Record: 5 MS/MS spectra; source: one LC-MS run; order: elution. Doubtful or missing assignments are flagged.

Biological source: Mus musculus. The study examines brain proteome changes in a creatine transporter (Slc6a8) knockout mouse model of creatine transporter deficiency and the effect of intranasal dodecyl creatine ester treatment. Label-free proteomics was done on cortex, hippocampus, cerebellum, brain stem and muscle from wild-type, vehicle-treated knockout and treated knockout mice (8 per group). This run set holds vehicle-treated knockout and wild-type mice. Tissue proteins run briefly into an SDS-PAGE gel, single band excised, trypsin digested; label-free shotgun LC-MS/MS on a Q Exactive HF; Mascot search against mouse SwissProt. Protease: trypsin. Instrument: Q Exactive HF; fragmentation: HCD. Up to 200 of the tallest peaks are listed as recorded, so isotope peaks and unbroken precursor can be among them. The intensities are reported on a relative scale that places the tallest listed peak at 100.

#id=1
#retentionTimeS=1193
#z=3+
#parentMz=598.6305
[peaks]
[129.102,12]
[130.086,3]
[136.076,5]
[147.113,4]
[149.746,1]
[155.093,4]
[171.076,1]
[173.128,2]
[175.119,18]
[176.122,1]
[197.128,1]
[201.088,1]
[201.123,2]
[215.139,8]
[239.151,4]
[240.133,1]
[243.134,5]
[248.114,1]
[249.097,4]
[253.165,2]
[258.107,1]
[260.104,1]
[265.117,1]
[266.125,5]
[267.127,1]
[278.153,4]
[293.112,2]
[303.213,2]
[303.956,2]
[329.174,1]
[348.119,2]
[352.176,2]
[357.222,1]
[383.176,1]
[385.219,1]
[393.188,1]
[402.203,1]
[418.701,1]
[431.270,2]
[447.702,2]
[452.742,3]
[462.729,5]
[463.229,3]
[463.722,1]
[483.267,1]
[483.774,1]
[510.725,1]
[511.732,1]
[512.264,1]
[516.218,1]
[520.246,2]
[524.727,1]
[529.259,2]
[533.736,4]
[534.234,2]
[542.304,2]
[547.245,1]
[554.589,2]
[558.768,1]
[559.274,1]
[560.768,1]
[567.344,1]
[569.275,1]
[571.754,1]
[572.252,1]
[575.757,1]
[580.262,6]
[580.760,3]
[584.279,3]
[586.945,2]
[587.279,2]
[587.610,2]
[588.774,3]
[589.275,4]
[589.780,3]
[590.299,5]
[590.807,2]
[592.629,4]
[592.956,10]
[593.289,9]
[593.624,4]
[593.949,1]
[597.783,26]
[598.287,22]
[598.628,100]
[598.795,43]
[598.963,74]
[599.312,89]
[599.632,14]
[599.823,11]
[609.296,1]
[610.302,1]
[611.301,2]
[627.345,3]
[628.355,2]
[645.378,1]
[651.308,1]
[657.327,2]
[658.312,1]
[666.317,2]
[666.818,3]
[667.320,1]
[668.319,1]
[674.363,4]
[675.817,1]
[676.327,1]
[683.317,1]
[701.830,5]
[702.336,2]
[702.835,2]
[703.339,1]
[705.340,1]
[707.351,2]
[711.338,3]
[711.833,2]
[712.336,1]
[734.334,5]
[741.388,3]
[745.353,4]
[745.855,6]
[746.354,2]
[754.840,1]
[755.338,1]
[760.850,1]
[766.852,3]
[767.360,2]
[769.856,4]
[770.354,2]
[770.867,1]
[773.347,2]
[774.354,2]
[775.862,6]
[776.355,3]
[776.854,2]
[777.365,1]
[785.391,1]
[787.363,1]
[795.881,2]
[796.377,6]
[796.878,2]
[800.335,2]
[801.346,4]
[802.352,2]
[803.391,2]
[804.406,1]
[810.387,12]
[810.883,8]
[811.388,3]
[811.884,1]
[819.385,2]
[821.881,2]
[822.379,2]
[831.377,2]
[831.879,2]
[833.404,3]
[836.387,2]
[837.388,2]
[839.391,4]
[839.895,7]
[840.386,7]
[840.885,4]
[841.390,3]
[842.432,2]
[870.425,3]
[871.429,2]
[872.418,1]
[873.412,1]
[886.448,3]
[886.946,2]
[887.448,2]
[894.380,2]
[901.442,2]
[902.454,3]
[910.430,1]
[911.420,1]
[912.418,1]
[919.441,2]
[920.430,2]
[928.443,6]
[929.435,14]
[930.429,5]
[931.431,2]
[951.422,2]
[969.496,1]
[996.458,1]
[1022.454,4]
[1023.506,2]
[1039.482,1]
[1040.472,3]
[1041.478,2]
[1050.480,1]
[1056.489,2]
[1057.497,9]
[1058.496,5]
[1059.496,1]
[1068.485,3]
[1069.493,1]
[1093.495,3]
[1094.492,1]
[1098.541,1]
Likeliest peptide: VRELENEVENEQKR, carrying a sodium ion in place of a proton (+21.982 Da) at an undetermined site [90%]
Species: Mus musculus
Identified fragments:
ion	m/z
prec^3	598.63
prec^3 iso1	598.96
y1	175.12
b13^2	810.39
prec-17^3	592.96
prec-17^3 iso1	593.29
b13^2 iso1	810.88
y13-17^2 iso1	839.90
prec-17^3 iso2	593.62
y13-17^2	839.39
y12^2	769.86
prec-18^3	592.63
b2-17	239.15
y5	674.36
b5	627.35
y7	902.45
y9^2	584.28
b13^2 iso2	811.39
b6	741.39
y6	803.39
y3	431.27
y4-18	542.30
y5-17	657.33
y12^2 iso1	770.35
y2	303.21
y11^2	705.34
y6^2	402.20
b9^2	560.77
y1 iso1	176.12
a3	357.22
y6-18	785.39
b3	385.22
y12-18^2	760.85
y9-17^2	575.76
y5-17^2	329.17
b13^2 iso3	811.88

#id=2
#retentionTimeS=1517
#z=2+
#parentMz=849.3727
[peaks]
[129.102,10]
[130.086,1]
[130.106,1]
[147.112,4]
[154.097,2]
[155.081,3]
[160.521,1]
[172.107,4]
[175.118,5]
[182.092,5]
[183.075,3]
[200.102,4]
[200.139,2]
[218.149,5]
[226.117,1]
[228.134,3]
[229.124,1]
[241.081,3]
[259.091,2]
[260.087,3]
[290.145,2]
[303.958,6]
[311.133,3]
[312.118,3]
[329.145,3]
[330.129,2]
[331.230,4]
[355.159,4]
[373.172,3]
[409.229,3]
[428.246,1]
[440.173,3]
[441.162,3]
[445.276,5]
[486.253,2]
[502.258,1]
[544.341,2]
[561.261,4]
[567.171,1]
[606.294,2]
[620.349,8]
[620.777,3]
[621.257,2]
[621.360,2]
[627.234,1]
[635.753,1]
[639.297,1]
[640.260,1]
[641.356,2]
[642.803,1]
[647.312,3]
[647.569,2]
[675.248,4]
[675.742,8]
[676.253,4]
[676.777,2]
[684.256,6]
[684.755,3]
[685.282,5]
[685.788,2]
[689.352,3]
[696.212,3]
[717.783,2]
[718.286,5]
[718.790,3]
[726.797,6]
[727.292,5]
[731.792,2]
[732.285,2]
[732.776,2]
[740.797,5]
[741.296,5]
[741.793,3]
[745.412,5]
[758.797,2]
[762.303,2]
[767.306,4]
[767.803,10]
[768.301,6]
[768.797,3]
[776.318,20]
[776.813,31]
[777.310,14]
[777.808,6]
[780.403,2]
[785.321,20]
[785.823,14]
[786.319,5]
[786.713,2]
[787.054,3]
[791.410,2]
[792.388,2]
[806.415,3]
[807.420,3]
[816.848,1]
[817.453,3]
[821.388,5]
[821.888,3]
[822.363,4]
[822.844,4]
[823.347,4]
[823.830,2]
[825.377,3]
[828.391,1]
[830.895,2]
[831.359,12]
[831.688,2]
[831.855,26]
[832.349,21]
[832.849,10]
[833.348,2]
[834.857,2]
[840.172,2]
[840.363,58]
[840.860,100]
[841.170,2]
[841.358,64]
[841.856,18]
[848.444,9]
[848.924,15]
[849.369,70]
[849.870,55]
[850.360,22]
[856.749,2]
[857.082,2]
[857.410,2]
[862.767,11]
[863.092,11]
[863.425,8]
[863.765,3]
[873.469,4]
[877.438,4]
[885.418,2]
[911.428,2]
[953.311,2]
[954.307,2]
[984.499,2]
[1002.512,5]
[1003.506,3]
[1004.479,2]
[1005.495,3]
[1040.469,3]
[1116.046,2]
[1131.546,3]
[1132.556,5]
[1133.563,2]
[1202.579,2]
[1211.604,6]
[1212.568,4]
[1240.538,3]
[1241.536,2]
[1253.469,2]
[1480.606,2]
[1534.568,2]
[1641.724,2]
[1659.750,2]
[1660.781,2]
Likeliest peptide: QAEEAEEQSNVNLAK plus a potassium ion in place of a proton (+37.956 Da), site not determined [75%]
Identified fragments:
ion	m/z
prec-17^2	840.86
prec^2	849.37
prec-17^2 iso1	841.36
prec-18^2	840.36
prec^2 iso1	849.87
y14-17^2	776.81
y14-18^2	776.32
y14^2	785.32
prec-17^2 iso2	841.86
y14^2 iso1	785.82
y14-17^2 iso1	777.31
y1-18	129.10
y14-17^2 iso2	777.81
y9	1002.51
y14^2 iso2	786.32
y2	218.15
y7	745.41
y4	445.28
b2-18	182.09
b2	200.10
a2	172.11
y1	147.11
y3	331.23
y8	873.47
b3	329.15
y10	1131.55
b3-17	312.12
b6	696.21
b3-18	311.13
b2-17	183.08
b8	953.31
y5	544.34
y9-18	984.50
int. AEE	330.13
y2-18	200.14
b13	1480.61
b8 iso1	954.31
y6-17	641.36
y12-17^2	676.78
y11	1202.58
b14-17	1534.57
b11	1253.47
y4-17	428.25
y1-17	130.09
b5	567.17
y1-18 iso1	130.11

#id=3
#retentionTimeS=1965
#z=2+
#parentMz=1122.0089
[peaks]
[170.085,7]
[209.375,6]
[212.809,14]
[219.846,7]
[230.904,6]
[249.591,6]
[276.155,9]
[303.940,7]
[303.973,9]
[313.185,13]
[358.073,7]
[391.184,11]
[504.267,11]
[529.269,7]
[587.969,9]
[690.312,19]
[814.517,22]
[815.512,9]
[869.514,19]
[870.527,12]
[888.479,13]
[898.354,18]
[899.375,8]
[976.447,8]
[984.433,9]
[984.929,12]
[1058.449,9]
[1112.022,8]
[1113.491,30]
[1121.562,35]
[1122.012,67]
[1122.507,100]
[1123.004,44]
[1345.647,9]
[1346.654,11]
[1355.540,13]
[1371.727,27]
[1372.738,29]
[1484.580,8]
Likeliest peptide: LAQESTMDVENDKQQLDEK with a sodium ion in place of a proton (+21.982 Da); the site is not settled [40%]
Identified fragments:
ion	m/z
prec^2 iso1	1122.51
prec^2	1122.01
prec^2 iso2	1123.00
prec-17^2	1113.49
b8	898.35
y7	888.48
b12	1355.54
b3	313.19
b17^2 iso1	984.93
y4	504.27
y3	391.18
y11 iso1	1346.65
y2	276.16
y11	1345.65
b17^2	984.43
b5	529.27

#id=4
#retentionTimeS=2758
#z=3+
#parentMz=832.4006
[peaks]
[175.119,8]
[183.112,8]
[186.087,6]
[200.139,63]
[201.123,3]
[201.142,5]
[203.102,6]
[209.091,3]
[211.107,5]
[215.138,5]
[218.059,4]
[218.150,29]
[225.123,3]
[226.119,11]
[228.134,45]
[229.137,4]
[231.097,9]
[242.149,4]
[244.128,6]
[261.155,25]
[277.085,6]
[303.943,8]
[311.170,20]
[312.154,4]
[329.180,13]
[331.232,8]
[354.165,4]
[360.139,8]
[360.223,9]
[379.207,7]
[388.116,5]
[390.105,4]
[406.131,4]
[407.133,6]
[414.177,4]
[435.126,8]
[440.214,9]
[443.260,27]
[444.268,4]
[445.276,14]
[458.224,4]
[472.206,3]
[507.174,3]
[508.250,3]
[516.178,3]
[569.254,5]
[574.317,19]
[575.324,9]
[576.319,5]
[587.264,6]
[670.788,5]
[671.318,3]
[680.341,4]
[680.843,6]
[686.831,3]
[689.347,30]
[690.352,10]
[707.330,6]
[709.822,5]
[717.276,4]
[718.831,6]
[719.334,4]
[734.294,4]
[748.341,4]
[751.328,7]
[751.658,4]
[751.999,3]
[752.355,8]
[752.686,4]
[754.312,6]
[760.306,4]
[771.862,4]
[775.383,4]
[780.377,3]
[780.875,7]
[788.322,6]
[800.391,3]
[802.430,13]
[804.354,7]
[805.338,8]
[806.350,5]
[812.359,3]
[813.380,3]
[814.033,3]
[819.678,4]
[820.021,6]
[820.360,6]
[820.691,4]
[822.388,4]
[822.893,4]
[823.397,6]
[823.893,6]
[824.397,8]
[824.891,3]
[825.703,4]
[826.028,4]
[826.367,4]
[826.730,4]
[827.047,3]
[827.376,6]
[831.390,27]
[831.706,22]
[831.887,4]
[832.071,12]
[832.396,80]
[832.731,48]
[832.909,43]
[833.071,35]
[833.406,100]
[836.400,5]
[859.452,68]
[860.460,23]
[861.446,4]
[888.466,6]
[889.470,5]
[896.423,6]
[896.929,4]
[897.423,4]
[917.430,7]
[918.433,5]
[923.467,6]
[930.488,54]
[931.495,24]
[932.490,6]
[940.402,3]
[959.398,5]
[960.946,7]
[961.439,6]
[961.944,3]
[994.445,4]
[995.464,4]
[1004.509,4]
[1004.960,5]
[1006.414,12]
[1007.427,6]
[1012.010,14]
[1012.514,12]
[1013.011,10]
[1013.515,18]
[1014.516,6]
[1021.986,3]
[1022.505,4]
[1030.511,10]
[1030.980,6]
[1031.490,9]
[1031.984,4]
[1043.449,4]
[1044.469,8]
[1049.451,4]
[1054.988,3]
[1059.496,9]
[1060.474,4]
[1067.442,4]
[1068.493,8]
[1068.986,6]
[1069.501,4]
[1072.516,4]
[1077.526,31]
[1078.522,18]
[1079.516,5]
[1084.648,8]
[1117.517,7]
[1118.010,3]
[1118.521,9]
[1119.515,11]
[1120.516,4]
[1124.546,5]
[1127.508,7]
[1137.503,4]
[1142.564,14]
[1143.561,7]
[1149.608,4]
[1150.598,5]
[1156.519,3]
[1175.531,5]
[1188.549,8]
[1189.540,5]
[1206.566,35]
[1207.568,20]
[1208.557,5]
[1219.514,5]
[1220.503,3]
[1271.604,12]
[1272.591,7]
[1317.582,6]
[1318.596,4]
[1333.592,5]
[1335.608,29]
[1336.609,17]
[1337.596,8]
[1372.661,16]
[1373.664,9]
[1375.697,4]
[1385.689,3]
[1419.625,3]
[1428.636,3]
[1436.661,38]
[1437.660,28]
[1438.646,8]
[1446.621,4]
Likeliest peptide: IQHELEEAE[+57.0215]ERADIAESQVNK [10%] / LQHELEEAE[+57.0215]ERADIAESQVNK [10%] / IQHELEEAEE[+57.0215]RADIAESQVNK [10%]
Identified fragments (best match):
ion	m/z
y2	261.16
b5^2	311.17
b7^2	440.21
b18-18^2	1059.50
y3	360.22
b18^2	1068.49
b16^2	960.95
b3	379.21
y2-17	244.13
b16^2 iso1	961.44
y12^2 iso1	680.84
b15^2	896.42
b18^2 iso1	1068.99
b2	242.15
b15^2 iso1	896.93
b17-18^2	995.46
prec-17^3	826.73
y12^2	680.34
b15^2 iso2	897.42
b2-17	225.12
b16^2 iso2	961.94
b4	508.25

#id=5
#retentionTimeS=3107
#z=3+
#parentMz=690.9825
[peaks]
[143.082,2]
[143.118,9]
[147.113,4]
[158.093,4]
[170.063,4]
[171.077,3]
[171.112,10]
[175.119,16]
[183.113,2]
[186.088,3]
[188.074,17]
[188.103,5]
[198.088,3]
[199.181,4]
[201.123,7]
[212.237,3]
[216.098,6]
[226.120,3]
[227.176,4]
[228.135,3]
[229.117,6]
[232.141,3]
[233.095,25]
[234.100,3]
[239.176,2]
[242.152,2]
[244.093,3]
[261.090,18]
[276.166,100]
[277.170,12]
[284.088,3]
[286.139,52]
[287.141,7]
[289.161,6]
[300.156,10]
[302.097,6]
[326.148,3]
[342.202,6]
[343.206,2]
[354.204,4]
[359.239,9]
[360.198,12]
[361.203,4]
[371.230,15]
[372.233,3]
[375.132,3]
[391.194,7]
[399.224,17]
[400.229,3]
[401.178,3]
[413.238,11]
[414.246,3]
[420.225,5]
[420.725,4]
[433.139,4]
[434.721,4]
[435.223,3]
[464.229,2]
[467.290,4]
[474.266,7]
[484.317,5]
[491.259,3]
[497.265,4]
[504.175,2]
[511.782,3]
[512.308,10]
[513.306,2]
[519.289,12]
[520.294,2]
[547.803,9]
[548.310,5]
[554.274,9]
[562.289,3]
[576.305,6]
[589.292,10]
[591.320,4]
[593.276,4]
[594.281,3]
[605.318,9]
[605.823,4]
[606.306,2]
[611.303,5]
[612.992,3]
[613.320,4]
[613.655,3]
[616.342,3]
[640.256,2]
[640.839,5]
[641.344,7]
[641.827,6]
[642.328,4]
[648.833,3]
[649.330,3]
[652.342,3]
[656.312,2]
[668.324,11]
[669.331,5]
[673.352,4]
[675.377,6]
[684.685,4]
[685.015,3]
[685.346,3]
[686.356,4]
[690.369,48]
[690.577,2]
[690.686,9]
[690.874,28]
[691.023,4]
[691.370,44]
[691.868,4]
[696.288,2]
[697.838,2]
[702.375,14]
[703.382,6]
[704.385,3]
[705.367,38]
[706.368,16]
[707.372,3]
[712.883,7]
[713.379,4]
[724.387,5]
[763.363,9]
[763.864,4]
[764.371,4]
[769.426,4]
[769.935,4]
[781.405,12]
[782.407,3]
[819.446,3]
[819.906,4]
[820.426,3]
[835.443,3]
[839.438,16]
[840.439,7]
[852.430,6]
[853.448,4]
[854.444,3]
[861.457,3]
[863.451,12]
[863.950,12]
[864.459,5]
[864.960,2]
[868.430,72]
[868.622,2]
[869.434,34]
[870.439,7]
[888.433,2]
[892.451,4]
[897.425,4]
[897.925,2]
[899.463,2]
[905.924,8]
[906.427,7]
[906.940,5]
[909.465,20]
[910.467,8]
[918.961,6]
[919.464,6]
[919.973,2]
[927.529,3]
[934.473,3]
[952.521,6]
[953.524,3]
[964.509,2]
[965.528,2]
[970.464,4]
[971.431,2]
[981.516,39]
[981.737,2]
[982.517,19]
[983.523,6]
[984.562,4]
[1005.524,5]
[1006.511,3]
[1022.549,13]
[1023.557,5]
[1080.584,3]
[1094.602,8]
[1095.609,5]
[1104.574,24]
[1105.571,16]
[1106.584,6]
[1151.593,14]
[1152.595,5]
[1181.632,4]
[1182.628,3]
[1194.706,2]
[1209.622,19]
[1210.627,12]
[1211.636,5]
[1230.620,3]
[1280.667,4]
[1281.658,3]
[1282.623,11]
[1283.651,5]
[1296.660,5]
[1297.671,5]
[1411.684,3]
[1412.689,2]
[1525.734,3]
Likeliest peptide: MEGDLNEMEIQLNH[+57.0215]ANR [75%]
Identified fragments:
ion	m/z
int. GDL	286.14
a2	233.10
y7	909.47
b2	261.09
y1	175.12
y9	1151.59
y8	1022.55
y3	360.20
y6	781.41
y5	668.32
y10	1282.62
y12^2	763.36
y4	554.27
y7 iso1	910.47
y15^2	905.92
int. GDL iso1	287.14
y15^2 iso1	906.43
int. EGD	302.10
y10^2	641.83
y9^2	576.31
y2	289.16
y9 iso1	1152.60
y8 iso1	1023.56
y5 iso1	669.33
y8-17	1005.52
y13^2	819.91
y15-17^2	897.43
y12^2 iso1	763.86
y16^2	970.46
y12^2 iso2	764.37
y10^2 iso1	642.33
y1-17	158.09
b4	433.14
y3 iso1	361.20
y7-17	892.45
y6 iso1	782.41
y11	1411.68
y8^2	511.78
y5-17^2	326.15
int. NEM	375.13
a2 iso1	234.10
y12	1525.73
int. EGD-18	284.09
y15-17^2 iso1	897.93
y11 iso1	1412.69
int. NEME	504.18
y11-17^2	697.84